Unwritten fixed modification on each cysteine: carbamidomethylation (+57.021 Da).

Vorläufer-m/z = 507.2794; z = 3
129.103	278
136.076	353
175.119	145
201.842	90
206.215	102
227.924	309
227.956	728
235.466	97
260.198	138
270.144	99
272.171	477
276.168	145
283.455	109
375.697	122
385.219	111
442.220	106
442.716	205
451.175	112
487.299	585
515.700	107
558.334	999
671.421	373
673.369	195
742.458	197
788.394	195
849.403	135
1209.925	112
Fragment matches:
m/z 175.12: y1+ +R
m/z 272.17: y2+ +P
m/z 487.30: y4+ +SK
m/z 558.33: y5+ +A
m/z 671.42: y6+ +I
m/z 742.46: y7+ +A
m/z 849.40: b8+
m/z 673.37: b13++
m/z 136.08: imm. Y
Likeliest peptide: YNKDGSIAIASKPR
Est. probability: 90%
Alternatives: none found
Formula: C66H110N20O21
Monoisotopic mass: 1518.8154 Da
Mass error: +0.6 ppm
Measured neutral mass: 1518.816 Da
Residues the ladder does not order: Y1-I7, S11-K12

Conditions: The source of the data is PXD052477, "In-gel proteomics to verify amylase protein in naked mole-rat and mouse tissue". The study's record names Mus musculus and Heterocephalus glaber. The sample: extract: in-gel tryptic digest. Proteins were proteolysed with trypsin. Acquisition details: instrument Orbitrap Exploris 480, fragmentation HCD.